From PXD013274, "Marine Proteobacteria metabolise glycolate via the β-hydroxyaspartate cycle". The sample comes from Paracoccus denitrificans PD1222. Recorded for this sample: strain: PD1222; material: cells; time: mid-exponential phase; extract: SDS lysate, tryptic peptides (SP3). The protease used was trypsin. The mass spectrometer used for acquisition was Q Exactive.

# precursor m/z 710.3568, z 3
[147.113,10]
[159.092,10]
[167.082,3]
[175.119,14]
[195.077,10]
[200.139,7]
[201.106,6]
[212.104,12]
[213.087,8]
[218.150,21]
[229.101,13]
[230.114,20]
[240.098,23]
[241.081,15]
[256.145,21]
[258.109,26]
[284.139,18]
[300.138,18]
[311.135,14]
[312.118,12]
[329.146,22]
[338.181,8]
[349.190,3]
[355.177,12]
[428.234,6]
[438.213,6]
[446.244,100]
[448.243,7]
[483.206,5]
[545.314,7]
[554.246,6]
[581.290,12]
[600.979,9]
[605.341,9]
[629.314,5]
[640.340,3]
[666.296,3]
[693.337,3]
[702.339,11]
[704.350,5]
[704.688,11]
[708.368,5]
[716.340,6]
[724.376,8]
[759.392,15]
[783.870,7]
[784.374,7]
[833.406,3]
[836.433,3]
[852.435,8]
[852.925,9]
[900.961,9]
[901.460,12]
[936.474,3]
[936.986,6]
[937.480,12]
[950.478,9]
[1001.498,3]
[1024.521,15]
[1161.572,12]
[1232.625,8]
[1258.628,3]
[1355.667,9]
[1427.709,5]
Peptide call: QEAPWATLAHSTQYVPMAK
Chance of being right: 0.99
Elemental formula: C96H145N25O28S | Precursor mass error: +3.5 ppm | Backbone bonds with an ion: 16 of 18 | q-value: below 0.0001 | Source protein: Extracellular solute-binding protein, family 5 (Pden_1671, A1B2M4) | Protein's organism: Paracoccus denitrificans | Observed mass: 2128.049 Da | Order not fixed by the main ion series: Q1-E2, A6-T7
Matched peaks:
y1: 147.113
y2: 218.150
y3: 349.190
y4: 446.244
y5: 545.314
y6: 708.368
y7: 836.433
y8: 937.480
y9: 1024.521
y10: 1161.572
y10 2+: 581.290
y11: 1232.625
y14 2+: 759.392
y15 2+: 852.435
y16 2+: 900.961
y16 3+: 600.979
y17 2+: 936.474
b2: 258.109
b3: 329.146
b7: 784.374
y2-H2O: 200.139
y4-H2O: 428.234
b2-H2O: 240.098
b2-NH3: 241.081
b3-H2O: 311.135
b3-NH3: 312.118
b6-NH3: 666.296
b9-H2O: 950.478
b13-H2O 2+: 702.339
b14-H2O 2+: 783.870
b15-H2O 2+: 833.406
a2: 230.114
prec-H2O 3+: 704.350
prec-NH3 3+: 704.688
PM-CO internal: 201.106
PM internal: 229.101
PW-CO internal: 256.145
PW internal: 284.139
PMA internal: 300.138
APW internal: 355.177
imm. W: 159.092
y16 2+ isotope: 901.460